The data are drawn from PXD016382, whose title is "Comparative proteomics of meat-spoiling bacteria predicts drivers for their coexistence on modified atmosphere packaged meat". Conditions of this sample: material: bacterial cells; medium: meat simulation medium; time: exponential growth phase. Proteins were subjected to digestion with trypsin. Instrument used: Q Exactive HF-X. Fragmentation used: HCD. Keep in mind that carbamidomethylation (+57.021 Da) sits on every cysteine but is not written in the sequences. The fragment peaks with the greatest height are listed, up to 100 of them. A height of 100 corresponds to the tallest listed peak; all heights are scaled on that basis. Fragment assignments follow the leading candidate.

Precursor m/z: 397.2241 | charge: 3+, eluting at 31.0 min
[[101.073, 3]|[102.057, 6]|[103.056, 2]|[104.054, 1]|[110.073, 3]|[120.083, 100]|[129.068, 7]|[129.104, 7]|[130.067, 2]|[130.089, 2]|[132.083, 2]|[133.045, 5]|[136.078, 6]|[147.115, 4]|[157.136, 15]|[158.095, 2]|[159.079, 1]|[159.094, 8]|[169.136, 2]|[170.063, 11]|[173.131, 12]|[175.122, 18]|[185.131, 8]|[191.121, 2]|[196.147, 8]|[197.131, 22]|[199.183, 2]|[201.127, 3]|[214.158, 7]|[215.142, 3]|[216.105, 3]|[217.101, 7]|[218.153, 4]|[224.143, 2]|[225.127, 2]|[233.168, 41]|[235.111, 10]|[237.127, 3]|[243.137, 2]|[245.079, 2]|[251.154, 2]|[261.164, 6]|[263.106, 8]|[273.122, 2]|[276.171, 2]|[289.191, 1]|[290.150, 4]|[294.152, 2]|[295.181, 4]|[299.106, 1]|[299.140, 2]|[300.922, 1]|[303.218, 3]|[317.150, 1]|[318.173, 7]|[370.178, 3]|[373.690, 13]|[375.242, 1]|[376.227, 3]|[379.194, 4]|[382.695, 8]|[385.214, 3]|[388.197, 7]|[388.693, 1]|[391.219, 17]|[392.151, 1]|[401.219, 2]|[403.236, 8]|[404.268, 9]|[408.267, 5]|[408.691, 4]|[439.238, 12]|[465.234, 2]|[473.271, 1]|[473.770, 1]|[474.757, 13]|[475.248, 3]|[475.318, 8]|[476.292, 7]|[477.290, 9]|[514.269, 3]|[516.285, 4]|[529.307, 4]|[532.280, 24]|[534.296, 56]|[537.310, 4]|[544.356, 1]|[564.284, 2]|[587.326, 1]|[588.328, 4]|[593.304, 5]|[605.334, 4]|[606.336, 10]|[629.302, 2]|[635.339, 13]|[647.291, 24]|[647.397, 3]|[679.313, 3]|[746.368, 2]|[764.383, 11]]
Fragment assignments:
175.122 → y1 +R
303.218 → y2 +K
404.268 → y3 +T
635.339 → y5 +CA
318.173 → y5++
764.383 → y6 +E
382.695 → y6++
439.238 → y7++ +L
474.757 → y8++ +A
158.095 → y1-NH3
746.368 → y6-H2O
373.690 → y6-H2O++
224.143 → b2-H2O
225.127 → b2-NH3
295.181 → b3-H2O
408.267 → b4-H2O
537.310 → b5-H2O
101.073 → a1
214.158 → a2
391.219 → precursor-H2O+++
102.057 → immonium E
133.045 → immonium C(cam)
Best match: QIALECATKR 99%
Calculated mass: 1188.6285 Da
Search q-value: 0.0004
Neutral mass: 1188.650 Da